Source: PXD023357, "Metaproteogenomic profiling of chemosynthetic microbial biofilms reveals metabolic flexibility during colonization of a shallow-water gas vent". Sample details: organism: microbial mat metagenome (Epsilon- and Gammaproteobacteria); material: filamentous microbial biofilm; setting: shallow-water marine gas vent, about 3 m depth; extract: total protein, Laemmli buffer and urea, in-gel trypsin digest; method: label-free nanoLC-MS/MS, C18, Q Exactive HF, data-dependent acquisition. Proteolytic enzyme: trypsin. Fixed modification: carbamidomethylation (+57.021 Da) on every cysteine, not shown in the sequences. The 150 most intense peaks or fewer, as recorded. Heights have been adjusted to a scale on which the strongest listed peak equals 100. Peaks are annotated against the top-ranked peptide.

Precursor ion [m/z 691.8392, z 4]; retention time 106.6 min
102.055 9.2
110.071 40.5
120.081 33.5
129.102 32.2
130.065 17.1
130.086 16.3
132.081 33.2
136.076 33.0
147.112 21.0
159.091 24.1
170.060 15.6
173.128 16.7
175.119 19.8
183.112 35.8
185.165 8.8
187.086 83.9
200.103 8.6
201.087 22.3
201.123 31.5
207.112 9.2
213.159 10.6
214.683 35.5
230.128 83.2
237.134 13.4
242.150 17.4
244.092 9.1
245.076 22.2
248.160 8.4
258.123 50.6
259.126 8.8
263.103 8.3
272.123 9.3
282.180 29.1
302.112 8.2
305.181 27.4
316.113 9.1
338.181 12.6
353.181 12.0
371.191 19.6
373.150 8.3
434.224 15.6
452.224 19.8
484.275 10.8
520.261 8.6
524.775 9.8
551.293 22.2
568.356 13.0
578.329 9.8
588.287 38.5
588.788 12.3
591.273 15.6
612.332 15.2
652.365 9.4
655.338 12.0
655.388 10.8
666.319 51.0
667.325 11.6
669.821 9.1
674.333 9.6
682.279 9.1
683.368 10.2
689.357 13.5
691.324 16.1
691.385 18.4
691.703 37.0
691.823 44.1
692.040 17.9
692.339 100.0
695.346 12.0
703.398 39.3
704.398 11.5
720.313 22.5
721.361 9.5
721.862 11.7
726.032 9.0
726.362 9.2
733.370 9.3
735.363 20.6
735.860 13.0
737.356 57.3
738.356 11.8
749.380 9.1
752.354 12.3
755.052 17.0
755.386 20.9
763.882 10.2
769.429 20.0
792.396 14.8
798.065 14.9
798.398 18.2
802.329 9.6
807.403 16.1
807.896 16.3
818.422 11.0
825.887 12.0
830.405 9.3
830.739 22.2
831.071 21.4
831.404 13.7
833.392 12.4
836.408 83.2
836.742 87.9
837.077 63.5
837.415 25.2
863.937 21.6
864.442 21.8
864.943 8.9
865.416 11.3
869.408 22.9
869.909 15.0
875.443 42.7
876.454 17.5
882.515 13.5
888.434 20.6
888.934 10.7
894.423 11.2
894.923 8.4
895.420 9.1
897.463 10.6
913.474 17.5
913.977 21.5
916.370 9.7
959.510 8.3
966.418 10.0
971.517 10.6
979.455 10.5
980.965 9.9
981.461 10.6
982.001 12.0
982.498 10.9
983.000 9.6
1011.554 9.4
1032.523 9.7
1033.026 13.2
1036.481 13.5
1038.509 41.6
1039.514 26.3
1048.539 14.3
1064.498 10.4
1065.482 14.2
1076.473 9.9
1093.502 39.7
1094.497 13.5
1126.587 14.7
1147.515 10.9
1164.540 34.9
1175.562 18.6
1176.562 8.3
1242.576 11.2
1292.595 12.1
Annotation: 836.742 y23^3 M+1 | 836.408 y23^3 | 230.128 a2 | 837.077 y23^3 M+2 | 258.123 b2 | 875.443 y9 | 1038.509 y10 | 110.071 Imm-H | 703.398 y7 | 588.287 y11^2 | 136.076 Imm-Y | 129.102 y1-18 | 305.181 y3 | 1039.514 y10 M+1 | 837.415 y23^3 M+3 | 159.091 Imm-W | 864.442 y16^2 M+1 | 863.937 y16^2 | 913.977 y17^2 M+1 | 147.112 y1 | 755.386 y21^3 M+1 | 1175.562 y11 | 913.474 y17^2 | 876.454 y9 M+1 | 755.052 y21^3 | 130.086 y1-17 | 807.403 y15^2 | 434.224 y4 | 1033.026 y19^2 M+1 | 338.181 int THV | 588.788 y11^2 M+1 | 695.346 y13^2 | 982.001 y18^2 | 704.398 y7 M+1 | 818.422 y8 | 982.498 y18^2 M+1 | 763.882 y14^2 | 1032.523 y19^2 | 802.329 b7 | 983.000 y18^2 M+2 | 272.123 int N(deam)GV | 102.055 Imm-E | 316.113 int EDA | 864.943 y16^2 M+2 | 259.126 b2 M+1 | 248.160 y2 | 1176.562 y11 M+1
Match: AWEDAQTHVLSHTLHYGN(deam)GVIEGTK - 98%
PTMs: deamidation on N18; Molecular formula: C122H182N34O40; Precursor mass error: +0.9 ppm; Share of listed intensity explained: 39%; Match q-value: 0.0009; Precursor neutral mass: 2763.328 Da; Stretches of unproven order: A1-W2, E3-D4, A5-Q6, T13-L14, G19-I21